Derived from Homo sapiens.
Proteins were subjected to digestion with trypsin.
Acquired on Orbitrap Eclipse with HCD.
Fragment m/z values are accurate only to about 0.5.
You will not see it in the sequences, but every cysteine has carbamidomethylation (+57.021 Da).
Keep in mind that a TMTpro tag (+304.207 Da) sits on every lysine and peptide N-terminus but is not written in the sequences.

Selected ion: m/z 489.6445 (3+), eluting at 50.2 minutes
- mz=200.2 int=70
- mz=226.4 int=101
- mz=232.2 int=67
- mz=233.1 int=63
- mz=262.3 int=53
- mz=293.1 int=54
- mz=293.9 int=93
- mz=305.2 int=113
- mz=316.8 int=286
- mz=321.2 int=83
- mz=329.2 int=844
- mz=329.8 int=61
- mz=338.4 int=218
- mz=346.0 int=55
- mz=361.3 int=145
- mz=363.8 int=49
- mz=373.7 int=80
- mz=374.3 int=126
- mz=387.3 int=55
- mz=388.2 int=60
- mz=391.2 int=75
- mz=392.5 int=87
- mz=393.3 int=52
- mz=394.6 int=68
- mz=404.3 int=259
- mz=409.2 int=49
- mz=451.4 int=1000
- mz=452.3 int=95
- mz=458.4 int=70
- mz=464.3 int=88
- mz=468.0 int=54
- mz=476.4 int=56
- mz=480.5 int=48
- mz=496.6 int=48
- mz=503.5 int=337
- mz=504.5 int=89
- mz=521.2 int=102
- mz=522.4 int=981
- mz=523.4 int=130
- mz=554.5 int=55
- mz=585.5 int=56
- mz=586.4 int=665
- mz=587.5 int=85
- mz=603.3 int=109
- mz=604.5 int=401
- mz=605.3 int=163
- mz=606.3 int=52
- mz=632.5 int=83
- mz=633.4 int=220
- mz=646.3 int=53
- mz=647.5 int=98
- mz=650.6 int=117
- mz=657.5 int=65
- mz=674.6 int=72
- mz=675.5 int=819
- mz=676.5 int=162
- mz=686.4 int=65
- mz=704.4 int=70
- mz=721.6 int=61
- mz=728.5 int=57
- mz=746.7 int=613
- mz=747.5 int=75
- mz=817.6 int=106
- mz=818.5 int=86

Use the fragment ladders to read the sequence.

The precursor's neutral mass is 1465.912 Da, given m/z 489.6445 and charge 3+.

Start at 19.018 (water plus a proton) and follow the y series from the C-terminus:
y1 451.4: +432.4 = K(+304.21)
y2 522.4: +71.0 = A
y3 650.6: +128.2 = Q
y4 721.6: +71.0 = A
Subtract the last y ion from the whole peptide (MH+): 745.3 = a gap (residues unknown)

b ladder, starting at 1.007 for a proton, read from the N-terminus:
b1 404.3: +403.3 = V with the terminal +304.21
b2 503.5: +99.2 = V
b3 604.5: +101.0 = T
b4 675.5: +71.0 = A
b5 746.7: +71.2 = A
b6 817.6: +70.9 = A
Subtract the last b ion from the whole peptide (MH+, less water): 631.3 = a gap (residues unknown)

Peptide matched to the spectrum: VVTAAAQAK, computed mass 1465.911 Da.

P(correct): 99%
Peak labels: y1 (451.4) | y1++ (226.4) | y2 (522.4) | y3 (650.6) | y4 (721.6) | y4++ (361.3) | b1 (404.3) | b2 (503.5) | b3 (604.5) | b4 (675.5) | b4++ (338.4) | b5 (746.7) | b5++ (373.7) | b6 (817.6) | y3-H2O (632.5) | y3-NH3 (633.4) | b3-H2O (586.4) | b4-H2O (657.5) | b4-H2O++ (329.2) | b5-H2O (728.5) | b7-H2O++ (464.3) | y1 iso1 (452.3) | b2 iso1 (504.5) | y2 iso1 (523.4) | b3-H2O iso1 (587.5) | b3 iso1 (605.3) | b4 iso1 (676.5) | b5 iso1 (747.5)